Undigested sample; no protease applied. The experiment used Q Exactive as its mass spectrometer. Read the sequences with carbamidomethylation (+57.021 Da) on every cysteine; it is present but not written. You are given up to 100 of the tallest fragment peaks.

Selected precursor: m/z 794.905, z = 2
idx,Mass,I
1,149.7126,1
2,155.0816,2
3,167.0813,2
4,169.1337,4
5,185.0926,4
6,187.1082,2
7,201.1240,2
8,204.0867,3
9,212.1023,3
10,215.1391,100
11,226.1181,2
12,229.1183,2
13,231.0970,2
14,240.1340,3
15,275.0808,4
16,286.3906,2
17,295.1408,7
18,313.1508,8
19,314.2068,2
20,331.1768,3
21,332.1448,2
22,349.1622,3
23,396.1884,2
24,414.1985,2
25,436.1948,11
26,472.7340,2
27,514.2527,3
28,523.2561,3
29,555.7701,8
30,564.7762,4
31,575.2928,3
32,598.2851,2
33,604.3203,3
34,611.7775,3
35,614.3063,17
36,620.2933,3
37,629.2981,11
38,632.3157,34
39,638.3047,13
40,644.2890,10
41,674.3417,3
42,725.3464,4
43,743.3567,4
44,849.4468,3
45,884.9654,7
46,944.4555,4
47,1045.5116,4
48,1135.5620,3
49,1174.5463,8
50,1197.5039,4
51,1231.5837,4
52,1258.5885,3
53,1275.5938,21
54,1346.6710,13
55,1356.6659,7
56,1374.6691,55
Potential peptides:
1) GPGHSPVPSQTTEVPV | 98%
Mods: none
Calculated monoisotopic mass: 1587.7893 Da
Matched intensity: 81%
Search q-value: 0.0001
From protein: Interleukin-4 receptor subunit alpha (Il4r, P16382)
Organism: Mus musculus
Observed mass: 1587.795 Da
Residues whose order the peaks leave open: G1-P2, P6-V7, P8-Q10, T12-E13, P15-V16
Peak labels: 155.0816 is b2, 167.0813 is int. SP-H2O, 185.0926 is int. SP, 201.1240 is int. EV-CO, 212.1023 is b3, 215.1391 is y2, 229.1183 is int. EV, 231.0970 is int. TE, 295.1408 is int. PSQ-H2O, 313.1508 is int. PSQ, 314.2068 is y3, 332.1448 is int. TTE, 349.1622 is b4, 414.1985 is int. PSQT, 436.1948 is b5, 472.7340 is b10++, 514.2527 is b11-H2O++, 523.2561 is b11++, 564.7762 is b12-H2O++, 575.2928 is int. PGHSPV, 604.3203 is a7, 614.3063 is b7-H2O, 629.2981 is b13-H2O++, 632.3157 is b7, 638.3047 is b13++, 644.2890 is int. PSQTTE, 944.4555 is b10, 1045.5116 is b11, 1275.5938 is b13, 1346.6710 is a14, 1356.6659 is b14-H2O, 1374.6691 is b14